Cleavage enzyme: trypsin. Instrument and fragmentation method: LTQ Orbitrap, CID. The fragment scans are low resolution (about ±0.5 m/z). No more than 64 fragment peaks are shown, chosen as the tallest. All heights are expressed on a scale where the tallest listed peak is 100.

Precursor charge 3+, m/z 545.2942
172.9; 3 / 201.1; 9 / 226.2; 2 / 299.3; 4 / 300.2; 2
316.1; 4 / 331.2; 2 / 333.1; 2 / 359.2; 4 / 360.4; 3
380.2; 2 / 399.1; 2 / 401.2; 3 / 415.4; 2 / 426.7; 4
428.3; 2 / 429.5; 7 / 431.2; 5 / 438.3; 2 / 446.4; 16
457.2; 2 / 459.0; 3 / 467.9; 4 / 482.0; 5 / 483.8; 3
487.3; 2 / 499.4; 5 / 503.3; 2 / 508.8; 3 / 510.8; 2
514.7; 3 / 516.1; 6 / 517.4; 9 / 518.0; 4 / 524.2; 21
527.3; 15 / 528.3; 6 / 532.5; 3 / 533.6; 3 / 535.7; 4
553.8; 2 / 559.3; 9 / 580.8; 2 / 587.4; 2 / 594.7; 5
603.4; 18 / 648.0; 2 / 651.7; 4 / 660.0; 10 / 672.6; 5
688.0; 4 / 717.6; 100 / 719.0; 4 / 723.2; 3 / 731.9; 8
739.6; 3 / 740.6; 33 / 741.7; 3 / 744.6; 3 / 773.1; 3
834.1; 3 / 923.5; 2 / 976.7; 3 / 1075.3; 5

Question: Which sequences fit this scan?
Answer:
1. AEDLVDRYLLGELK (prob. 0.90)

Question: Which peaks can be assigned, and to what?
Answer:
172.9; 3 unknown / 201.1; 9 b2 / 226.2; 2 unknown / 299.3; 4 unknown / 300.2; 2 unknown
316.1; 4 b3 / 331.2; 2 unknown / 333.1; 2 unknown / 359.2; 4 unknown / 360.4; 3 unknown
380.2; 2 unknown / 399.1; 2 unknown / 401.2; 3 unknown / 415.4; 2 unknown / 426.7; 4 unknown
428.3; 2 y4-H2O / 429.5; 7 unknown / 431.2; 5 unknown / 438.3; 2 unknown / 446.4; 16 y4
457.2; 2 unknown / 459.0; 3 unknown / 467.9; 4 unknown / 482.0; 5 unknown / 483.8; 3 unknown
487.3; 2 unknown / 499.4; 5 unknown / 503.3; 2 unknown / 508.8; 3 unknown / 510.8; 2 unknown
514.7; 3 unknown / 516.1; 6 unknown / 517.4; 9 unknown / 518.0; 4 unknown / 524.2; 21 unknown
527.3; 15 unknown / 528.3; 6 unknown / 532.5; 3 unknown / 533.6; 3 unknown / 535.7; 4 unknown
553.8; 2 unknown / 559.3; 9 y5 / 580.8; 2 unknown / 587.4; 2 unknown / 594.7; 5 unknown
603.4; 18 y10 2+ / 648.0; 2 unknown / 651.7; 4 unknown / 660.0; 10 y11 2+ / 672.6; 5 y6
688.0; 4 b12 2+ / 717.6; 100 y12 2+ / 719.0; 4 unknown / 723.2; 3 unknown / 731.9; 8 unknown
739.6; 3 unknown / 740.6; 33 unknown / 741.7; 3 unknown / 744.6; 3 b13 2+ / 773.1; 3 unknown
834.1; 3 unknown / 923.5; 2 unknown / 976.7; 3 unknown / 1075.3; 5 unknown

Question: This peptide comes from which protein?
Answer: Dinitrogenase iron-molybdenum cofactor (FXB42_03185, A0A5D0WUT9, Acetobacterium wieringae), residues 89 to 102 (other genes whose proteins hold it: 1).

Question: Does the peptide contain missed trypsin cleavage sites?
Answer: 1 in total, after R7.

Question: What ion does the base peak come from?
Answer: The signal at m/z 717.6 is annotated y12 2+: the last 12 residues (DLVDRYLLGELK), charge 2+.

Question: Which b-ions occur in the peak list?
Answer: b2, b3, b12 and b13.